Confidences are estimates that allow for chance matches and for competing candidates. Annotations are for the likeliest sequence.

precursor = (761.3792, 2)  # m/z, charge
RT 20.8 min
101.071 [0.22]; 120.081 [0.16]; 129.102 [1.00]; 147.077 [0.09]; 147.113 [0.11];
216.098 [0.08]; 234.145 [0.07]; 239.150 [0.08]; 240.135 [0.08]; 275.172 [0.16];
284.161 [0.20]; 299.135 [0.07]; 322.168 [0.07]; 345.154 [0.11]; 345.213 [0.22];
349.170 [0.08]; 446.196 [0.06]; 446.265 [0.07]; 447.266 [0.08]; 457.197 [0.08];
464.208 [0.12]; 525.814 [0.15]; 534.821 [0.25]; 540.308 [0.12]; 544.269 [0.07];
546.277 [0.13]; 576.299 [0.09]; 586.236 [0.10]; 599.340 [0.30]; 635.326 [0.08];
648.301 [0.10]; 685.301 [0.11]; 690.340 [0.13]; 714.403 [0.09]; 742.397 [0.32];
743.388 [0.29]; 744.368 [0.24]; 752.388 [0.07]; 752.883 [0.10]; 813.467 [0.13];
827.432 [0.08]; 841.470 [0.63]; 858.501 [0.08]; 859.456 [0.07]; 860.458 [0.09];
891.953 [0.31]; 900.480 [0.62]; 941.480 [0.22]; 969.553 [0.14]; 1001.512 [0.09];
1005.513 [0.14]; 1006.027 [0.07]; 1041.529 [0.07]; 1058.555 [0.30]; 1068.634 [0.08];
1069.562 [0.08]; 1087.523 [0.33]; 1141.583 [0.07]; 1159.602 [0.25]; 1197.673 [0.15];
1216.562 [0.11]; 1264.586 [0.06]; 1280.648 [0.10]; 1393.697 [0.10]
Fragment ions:
* 101.071 = immonium Q
* 120.081 = immonium F
* 129.102 = y_1-H2O+
* 147.113 = y_1+
* 234.145 = y_2+
* 345.154 = b_3-H2O+
* 349.170 = y_3+
* 446.196 = b_4-H2O+
* 464.208 = b_4+
* 576.299 = y_5+
* 635.326 = y_12-H2O++
* 690.340 = y_6+
* 752.388 = precursor-H2O++
* 752.883 = precursor-H2O++ isotope
* 900.480 = y_8+
* 1001.512 = y_9+
* 1041.529 = y_10-NH3+
* 1058.555 = y_10+
* 1141.583 = y_11-H2O+
* 1159.602 = y_11+
ID: FSQTGTPLNQVDSK (0.99)
Modified residues: none | Chemical formula: C65H104N18O24 | Theoretical neutral mass: 1520.7471 Da | Precursor mass error: -2.1 ppm | Cleavages seen: 9 of 13 | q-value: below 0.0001 | Source protein: Rieske (2Fe-2S) iron-sulfur domain protein (Celly_0393, F0RIA2) | Protein positions: 114-127 | Species: Cellulophaga lytica | Precursor neutral mass: 1520.744 Da | Order taken from the database: F1-Q3, P7-L8, Q10-V11

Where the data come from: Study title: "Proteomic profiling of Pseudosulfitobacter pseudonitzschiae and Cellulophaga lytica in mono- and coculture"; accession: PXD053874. The study's record names Cellulophaga lytica and Pseudosulfitobacter pseudonitzschiae. Conditions of this sample: material: cells from agar colonies; medium: RMAR agar (1.2% agar). Enzyme: trypsin. Setup: Orbitrap Exploris 480, HCD.